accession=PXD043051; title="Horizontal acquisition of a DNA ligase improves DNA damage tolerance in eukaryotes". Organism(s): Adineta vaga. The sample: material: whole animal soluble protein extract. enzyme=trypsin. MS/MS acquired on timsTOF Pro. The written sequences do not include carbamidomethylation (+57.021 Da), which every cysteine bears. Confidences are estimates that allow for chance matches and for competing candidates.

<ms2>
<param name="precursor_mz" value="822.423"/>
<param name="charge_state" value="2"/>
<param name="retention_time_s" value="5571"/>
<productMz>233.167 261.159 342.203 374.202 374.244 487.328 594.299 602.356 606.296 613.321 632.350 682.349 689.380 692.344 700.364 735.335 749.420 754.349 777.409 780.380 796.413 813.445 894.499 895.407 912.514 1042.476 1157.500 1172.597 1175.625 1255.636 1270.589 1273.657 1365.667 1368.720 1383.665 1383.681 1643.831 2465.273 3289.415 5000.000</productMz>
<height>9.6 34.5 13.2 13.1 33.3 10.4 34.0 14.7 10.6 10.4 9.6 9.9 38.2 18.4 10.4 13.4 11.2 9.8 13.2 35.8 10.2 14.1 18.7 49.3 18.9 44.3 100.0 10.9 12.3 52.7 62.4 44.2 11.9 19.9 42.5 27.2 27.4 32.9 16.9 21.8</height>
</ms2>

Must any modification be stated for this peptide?
No, none.

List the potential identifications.
FLIIDFDWQQYR, probability 99%

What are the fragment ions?
y8 at 1157.500; y9 at 1270.589; y6 at 895.407; y7 at 1042.476; y10 at 1383.665; y5 at 780.380; b2 at 261.159; y4 at 594.299; b3 at 374.244; precursor at 1643.831; y10++ at 692.344; b5 at 602.356; internal-IID at 342.203; y10-H2O at 1365.667; b6 at 749.420; b4 at 487.328; a2 at 233.167